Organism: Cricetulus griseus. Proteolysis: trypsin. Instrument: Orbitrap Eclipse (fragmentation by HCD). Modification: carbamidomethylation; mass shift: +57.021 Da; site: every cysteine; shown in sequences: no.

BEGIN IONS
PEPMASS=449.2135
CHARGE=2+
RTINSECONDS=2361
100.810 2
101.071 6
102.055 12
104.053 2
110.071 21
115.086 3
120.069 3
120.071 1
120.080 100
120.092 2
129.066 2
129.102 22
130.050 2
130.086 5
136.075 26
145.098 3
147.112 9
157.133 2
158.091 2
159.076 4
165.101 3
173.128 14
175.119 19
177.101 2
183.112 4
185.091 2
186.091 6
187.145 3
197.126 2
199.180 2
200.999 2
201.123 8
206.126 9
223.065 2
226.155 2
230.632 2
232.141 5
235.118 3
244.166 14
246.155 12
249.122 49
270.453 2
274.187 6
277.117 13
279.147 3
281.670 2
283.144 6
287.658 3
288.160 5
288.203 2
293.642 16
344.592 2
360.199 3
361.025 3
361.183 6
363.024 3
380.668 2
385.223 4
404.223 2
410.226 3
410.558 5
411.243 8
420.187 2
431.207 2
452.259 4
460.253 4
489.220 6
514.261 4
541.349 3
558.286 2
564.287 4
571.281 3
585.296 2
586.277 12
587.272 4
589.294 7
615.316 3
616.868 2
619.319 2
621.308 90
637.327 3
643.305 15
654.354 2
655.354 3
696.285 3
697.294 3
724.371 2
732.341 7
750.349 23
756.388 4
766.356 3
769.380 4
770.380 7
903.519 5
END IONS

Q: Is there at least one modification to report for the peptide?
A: No, there is none to report.

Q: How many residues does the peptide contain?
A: Length: 8 residues.

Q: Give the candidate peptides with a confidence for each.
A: FEGGFQGR - firm

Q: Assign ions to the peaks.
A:
101.071,immonium Q
102.055,immonium E
120.080,immonium F
158.091,y1-NH3
175.119,y1
232.141,y2
249.122,a2
277.117,b2
360.199,y3
564.287,y5
621.308,y6
732.341,y7-H2O
750.349,y7
Probably mixed in: VREEEIEVDAR [z=3] - y2 246.155, y3 361.183, y4 460.253, b4 514.261, y5 589.294, b5 643.305, b6 756.388